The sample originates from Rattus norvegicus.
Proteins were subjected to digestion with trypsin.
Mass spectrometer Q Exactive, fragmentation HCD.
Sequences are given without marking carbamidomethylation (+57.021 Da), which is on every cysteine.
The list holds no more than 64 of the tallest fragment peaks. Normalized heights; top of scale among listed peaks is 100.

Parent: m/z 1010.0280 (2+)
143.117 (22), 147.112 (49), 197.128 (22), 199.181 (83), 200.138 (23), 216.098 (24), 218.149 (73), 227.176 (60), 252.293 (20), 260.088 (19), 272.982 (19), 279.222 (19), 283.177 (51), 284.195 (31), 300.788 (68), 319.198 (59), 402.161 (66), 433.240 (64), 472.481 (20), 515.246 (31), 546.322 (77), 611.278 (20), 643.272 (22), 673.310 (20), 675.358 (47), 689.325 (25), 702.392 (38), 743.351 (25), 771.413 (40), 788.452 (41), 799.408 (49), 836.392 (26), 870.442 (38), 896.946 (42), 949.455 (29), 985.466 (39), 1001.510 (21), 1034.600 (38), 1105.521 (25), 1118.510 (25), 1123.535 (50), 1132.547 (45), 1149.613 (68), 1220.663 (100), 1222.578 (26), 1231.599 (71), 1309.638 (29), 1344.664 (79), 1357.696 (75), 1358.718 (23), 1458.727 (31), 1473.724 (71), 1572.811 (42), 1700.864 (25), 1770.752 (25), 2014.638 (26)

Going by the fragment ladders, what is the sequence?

Charge 2+ and m/z 1010.0280 put the neutral mass of the precursor at 2018.041 Da.

Reading the y ions from the C-terminus, with water plus a proton (19.018) as the start:
y1 147.112: +128.094 = K
y2 218.149: +71.037 = A
y3 319.198: +101.049 = T
y4 433.240: +114.042 = N
y5 546.322: +113.082 = L/I
y6 675.358: +129.036 = E
y7 788.452: +113.094 = L/I
y9 1034.600: +246.148 = a mass that would fit F + V
y10 1149.613: +115.013 = D
y11 1220.663: +71.050 = A
y ion 1572.811: +352.148 = an unassigned stretch
Subtract the last y ion from the whole peptide (MH+): 446.24 = an unassigned stretch

The b ladder begins at 1.007 (a proton) and is read from the N-terminus:
b2 227.176: +226.169 = possibly L/I + L/I
b3 284.195: +57.019 = G
b ion 799.408: +515.213 = an unassigned stretch
b ion 870.442: +71.034 = A
b ion 985.466: +115.024 = D
b ion 1132.547: +147.081 = F
b ion 1231.599: +99.052 = V
b ion 1473.724: +242.125 = a mass that would fit E + L/I, or K + N
b ion 1700.864: +227.140 = a mass that would fit A + R, or L/I + N, or Q + V
MH+ less water exceeds the last b ion by 300.17, corresponding to an unassigned stretch

From b 284.195, y 1572.811 and the neutral mass: 163.05 = Y

That gives [gap 226.169]GY[gap 352.148]ADFVLELNTAK; these steps do not settle the rest. L = Leu or Ile.

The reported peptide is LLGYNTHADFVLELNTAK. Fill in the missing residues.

LL weighs 226.168, for the gap of 226.169.
NTH weighs 352.150, for the gap of 352.148.
Its calculated mass is 2018.047 Da, and the precursor gives 2018.041.

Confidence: 99%
What each peak is:
m/z 147.112: y1+
m/z 199.181: a2+
m/z 200.138: y2-H2O+
m/z 216.098: NT internal
m/z 218.149: y2+
m/z 227.176: b2+
m/z 284.195: b3+
m/z 319.198: y3+
m/z 433.240: y4+
m/z 546.322: y5+
m/z 675.358: y6+
m/z 771.413: y7-NH3+
m/z 788.452: y7+
m/z 799.408: b7+
m/z 870.442: b8+
m/z 896.946: y16++
m/z 985.466: b9+
m/z 1001.510: prec-NH3++
m/z 1034.600: y9+
m/z 1132.547: b10+
m/z 1149.613: y10+
m/z 1220.663: y11+
m/z 1231.599: b11+
m/z 1357.696: y12+
m/z 1473.724: b13+
m/z 1572.811: y14+
m/z 1700.864: b15+